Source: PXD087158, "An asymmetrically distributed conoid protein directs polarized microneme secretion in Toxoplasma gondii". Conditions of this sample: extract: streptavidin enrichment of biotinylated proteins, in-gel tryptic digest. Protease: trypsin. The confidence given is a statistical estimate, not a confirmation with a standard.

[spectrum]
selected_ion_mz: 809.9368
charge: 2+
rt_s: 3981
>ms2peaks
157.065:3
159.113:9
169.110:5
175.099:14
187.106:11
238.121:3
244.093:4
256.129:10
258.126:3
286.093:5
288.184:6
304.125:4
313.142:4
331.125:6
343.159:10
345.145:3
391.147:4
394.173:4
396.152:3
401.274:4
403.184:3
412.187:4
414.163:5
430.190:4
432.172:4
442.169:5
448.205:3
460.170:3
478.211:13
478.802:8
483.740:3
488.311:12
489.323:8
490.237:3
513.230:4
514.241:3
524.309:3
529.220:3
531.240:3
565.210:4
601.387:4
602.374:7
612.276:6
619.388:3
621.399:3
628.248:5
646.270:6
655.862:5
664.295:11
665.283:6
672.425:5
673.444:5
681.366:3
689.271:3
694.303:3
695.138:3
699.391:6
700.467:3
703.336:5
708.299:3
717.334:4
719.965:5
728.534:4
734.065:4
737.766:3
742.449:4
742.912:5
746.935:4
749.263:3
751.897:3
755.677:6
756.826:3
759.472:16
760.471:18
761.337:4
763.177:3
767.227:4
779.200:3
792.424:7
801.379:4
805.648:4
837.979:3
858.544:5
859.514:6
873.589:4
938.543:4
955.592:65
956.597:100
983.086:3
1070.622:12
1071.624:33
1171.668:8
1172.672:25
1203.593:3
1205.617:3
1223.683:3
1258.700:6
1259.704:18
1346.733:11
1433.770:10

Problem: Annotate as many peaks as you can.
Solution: 488.311 -> y4, 759.472 -> y7 +SAL, 858.544 -> y8 +V, 955.592 -> y9 +P, 1070.622 -> y10 +D, 1171.668 -> y11 +T, 1258.700 -> y12 +S, 187.106 -> b2 +VS, 448.205 -> b5 +SSS, 761.337 -> b8 +TDP, 742.449 -> y7-17, 751.897 -> y15-17^2, 256.129 -> b3-18, 343.159 -> b4-18, 430.190 -> b5-18, 531.240 -> b6-18, 646.270 -> b7-18, 159.113 -> a2, 391.147 -> int SSTD

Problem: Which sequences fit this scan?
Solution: VSSSSTDPVSALSLLR (confidence 99%)

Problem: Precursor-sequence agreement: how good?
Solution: The deviation from the calculated m/z of 809.9360 is +1.0 ppm.

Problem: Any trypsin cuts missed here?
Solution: None were missed.

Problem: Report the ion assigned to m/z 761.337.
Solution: m/z 761.337, ion b8, the first 8 residues (VSSSSTDP), charge 1+.

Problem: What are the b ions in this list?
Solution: b2, b5 and b8.